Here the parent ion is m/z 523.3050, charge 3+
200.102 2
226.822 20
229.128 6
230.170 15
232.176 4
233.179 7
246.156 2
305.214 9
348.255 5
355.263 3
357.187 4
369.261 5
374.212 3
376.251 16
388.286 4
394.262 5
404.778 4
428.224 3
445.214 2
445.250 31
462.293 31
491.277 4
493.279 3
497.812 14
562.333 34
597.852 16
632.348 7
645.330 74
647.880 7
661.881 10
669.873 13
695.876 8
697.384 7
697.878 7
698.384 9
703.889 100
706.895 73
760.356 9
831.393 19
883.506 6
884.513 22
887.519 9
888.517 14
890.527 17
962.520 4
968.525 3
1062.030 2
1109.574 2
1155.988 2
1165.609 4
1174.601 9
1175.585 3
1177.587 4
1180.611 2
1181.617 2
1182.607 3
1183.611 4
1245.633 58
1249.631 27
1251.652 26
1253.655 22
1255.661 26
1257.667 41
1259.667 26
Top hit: (+304.21)-K(+304.21)ADAEAQAR
Match probability: 99%
Alternatives: none
Elemental formula: C54[13C]14H116N16[15N]4O21; Theoretical neutral mass: 1566.8975 Da; Share of listed intensity explained: 29%; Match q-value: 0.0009; Protein's organism: Bdellovibrio bacteriovorus; Precursor neutral mass: 1566.893 Da
Marked peaks: 229.13: y2-17 | 246.16: y2 | 305.21: tag ion | 357.19: y3-17 | 369.26: b1^2 | 374.21: y3 | 404.78: b2^2 | 428.22: y4-17 | 445.25: y4 | 462.29: b3^2 | 497.81: b4^2 | 562.33: b5^2 | 597.85: b6^2 | 645.33: y6 | 661.88: b7^2 | 760.36: y7 | 831.39: y8

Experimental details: Sample source (organism): Bdellovibrio bacteriovorus HD100. The proteins underwent trypsin digestion. Analysis was carried out on Orbitrap Fusion Lumos.